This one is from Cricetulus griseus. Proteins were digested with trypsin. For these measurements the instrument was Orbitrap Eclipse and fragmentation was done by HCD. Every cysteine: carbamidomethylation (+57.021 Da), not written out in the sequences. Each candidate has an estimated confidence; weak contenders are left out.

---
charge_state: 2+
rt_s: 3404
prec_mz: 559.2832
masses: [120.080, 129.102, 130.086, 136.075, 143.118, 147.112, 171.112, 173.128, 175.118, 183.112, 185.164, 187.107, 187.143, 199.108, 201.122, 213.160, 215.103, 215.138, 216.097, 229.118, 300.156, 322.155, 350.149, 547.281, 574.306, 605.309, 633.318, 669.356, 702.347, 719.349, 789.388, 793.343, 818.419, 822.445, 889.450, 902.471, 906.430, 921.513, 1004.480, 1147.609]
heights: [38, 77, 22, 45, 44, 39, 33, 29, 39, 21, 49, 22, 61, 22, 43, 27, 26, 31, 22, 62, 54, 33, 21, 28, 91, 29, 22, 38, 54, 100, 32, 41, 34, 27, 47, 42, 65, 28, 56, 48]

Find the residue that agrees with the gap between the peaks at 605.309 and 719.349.
Delta = 114.040; match: asparagine (N) (residue mass 114.043).

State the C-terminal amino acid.
Arginine, symbol R.

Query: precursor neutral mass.
First m/z − 1.00728, then × 2: 1116.552 Da.

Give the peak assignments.
y1 +R (175.118) | y5 (605.309) | y6 +N (719.349) | y7 +V (818.419) | y8 +A (889.450) | y9 +D (1004.480) | b2 +ID (229.118) | b3 +A (300.156) | a2 (201.122)

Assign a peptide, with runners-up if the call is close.
IDAVNAEMVR (confidence 0.99)

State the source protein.
Mitochondrial-processing peptidase subunit beta (Pmpcb, A0A8C2M9B3), residues 442 to 451; number of other genes with the same peptide: 1.